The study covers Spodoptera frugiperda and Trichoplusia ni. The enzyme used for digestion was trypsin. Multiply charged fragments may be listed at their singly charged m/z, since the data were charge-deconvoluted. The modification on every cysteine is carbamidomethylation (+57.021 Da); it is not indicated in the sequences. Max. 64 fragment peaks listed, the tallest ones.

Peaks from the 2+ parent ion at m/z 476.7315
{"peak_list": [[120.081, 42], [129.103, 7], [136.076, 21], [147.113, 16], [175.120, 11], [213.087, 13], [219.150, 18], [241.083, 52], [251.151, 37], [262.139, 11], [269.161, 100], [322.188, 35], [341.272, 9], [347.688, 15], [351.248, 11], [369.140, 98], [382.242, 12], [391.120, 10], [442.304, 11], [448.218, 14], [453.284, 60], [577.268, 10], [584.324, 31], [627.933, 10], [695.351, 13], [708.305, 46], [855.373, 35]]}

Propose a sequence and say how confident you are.
1. [Gln->pyro-Glu]-QEQMALHL - high

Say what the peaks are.
269.16 y2, 369.14 b3, 453.28 y4, 241.08 b2, 251.15 y2-H2O, 322.19 int. ALH, 584.32 y5, 213.09 a2, 695.35 y6-NH3, 382.24 y3